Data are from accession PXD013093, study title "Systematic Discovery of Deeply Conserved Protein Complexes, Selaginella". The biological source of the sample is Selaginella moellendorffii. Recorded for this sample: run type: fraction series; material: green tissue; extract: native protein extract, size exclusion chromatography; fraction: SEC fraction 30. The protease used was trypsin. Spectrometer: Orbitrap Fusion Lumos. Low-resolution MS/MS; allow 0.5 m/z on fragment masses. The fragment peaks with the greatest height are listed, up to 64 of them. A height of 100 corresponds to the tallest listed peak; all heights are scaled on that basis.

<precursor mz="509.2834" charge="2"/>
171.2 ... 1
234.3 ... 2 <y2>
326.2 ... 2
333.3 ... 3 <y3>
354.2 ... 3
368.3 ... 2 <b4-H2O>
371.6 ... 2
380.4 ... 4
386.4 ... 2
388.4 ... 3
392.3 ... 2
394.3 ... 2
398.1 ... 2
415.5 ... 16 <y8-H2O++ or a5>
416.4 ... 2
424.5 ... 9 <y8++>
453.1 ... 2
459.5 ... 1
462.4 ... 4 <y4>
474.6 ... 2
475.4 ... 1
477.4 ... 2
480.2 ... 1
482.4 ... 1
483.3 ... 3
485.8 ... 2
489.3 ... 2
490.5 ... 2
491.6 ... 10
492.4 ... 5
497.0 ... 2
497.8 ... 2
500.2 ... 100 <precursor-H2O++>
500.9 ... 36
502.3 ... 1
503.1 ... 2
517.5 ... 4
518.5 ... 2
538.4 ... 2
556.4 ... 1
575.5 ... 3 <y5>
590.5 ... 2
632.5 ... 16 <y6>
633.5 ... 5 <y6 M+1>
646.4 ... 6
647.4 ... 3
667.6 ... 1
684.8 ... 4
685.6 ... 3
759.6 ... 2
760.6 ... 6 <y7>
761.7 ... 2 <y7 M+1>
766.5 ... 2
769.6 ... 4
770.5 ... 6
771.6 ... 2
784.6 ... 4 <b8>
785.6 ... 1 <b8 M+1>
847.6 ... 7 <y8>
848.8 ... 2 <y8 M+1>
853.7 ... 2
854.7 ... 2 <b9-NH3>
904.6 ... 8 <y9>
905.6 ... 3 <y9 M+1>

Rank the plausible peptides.
LGSQGLEVSK
Conf.: very high, 99%

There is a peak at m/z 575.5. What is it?
The ion at m/z 575.5 is y5, corresponding to the last 5 residues (LEVSK), charge 1+.

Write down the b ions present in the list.
b8.

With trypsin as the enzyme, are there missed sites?
Zero missed sites.